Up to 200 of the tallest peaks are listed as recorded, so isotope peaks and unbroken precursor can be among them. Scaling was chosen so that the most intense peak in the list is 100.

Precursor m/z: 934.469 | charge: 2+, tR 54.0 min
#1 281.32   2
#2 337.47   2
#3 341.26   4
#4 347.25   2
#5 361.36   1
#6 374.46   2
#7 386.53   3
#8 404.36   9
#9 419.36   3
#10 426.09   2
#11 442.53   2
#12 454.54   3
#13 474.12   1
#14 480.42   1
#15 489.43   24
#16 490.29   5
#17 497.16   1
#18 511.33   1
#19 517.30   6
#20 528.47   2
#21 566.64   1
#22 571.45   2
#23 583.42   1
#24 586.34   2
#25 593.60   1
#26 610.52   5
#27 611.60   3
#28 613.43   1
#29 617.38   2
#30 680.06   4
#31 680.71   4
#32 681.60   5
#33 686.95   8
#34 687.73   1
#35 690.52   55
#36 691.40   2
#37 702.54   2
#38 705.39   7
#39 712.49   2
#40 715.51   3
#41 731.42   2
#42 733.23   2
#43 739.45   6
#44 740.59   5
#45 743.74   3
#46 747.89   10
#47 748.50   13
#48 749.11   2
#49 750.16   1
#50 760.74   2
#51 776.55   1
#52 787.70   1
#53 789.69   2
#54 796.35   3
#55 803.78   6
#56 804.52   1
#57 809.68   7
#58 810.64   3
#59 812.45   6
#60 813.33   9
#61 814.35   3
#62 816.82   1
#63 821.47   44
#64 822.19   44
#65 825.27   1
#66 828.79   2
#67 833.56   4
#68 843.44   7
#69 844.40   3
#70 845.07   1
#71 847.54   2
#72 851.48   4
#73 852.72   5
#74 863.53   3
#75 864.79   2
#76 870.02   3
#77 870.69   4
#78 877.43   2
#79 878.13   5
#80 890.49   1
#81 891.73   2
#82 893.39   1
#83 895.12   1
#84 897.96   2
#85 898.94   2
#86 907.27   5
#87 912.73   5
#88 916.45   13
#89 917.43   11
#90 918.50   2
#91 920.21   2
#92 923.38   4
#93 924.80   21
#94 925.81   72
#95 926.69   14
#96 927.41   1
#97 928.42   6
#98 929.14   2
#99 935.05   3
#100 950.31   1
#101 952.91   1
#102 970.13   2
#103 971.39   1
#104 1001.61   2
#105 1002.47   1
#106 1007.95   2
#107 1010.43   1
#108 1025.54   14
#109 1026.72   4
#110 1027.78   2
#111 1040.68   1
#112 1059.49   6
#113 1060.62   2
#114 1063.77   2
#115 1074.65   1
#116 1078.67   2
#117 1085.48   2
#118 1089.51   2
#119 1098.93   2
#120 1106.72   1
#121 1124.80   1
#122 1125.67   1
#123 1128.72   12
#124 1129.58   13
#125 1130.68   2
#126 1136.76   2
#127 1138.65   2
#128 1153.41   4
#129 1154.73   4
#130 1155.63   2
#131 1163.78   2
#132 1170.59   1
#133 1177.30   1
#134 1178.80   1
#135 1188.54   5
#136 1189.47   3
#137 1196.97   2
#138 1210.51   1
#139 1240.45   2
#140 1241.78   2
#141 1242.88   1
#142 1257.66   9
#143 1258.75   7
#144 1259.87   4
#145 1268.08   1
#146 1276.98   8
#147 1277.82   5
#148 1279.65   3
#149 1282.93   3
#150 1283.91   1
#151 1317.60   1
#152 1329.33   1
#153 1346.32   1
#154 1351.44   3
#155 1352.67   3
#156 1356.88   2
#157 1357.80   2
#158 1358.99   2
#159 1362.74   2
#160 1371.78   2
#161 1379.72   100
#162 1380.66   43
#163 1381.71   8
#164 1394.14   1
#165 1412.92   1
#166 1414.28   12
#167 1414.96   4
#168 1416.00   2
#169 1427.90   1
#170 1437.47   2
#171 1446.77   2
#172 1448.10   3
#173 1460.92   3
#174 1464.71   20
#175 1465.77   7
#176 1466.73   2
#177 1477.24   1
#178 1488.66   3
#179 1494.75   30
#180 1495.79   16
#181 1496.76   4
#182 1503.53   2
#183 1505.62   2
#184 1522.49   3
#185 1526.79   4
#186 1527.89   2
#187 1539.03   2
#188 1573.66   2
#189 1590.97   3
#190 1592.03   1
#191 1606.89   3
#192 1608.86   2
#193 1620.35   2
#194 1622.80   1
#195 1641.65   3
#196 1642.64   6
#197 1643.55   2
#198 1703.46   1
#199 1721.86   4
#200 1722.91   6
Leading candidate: LLFDPEQTDEYIGSLK
How sure: 0.99
Elemental formula: C85H130N18O29
Theoretical neutral mass: 1866.9251 Da
Intensity explained: 48%
Bond coverage: 13 of 15
Neutral mass: 1866.923 Da
Residues whose order the peaks leave open: T8-D9
Peaks accounted for: 347.25 is y(3), 404.36 is y(4), 489.43 is b(4), 490.29 is b(4) isotope, 517.30 is y(5), 586.34 is b(5), 690.52 is y(12)++, 715.51 is b(6), 747.89 is y(13)++, 821.47 is y(14)++, 843.44 is b(7), 844.40 is b(7) isotope, 916.45 is a(8), 925.81 is prec-H2O++, 1025.54 is y(9), 1026.72 is y(9) isotope, 1059.49 is b(9), 1060.62 is b(9) isotope, 1188.54 is b(10), 1189.47 is b(10) isotope, 1362.74 is y(12)-NH3, 1379.72 is y(12), 1380.66 is y(12) isotope, 1446.77 is b(12)-H2O, 1464.71 is b(12), 1465.77 is b(12) isotope, 1494.75 is y(13), 1495.79 is y(13) isotope, 1608.86 is b(14), 1721.86 is b(15)

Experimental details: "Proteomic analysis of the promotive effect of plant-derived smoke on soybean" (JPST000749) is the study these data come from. Protein extraction and digestion followed by LC-MS/MS on an LTQ Orbitrap. The sample: organism: Glycine max (soybean). The digesting enzyme was trypsin. Tandem mass spectra were obtained on LTQ Orbitrap. Fragment m/z values are accurate only to about 0.5.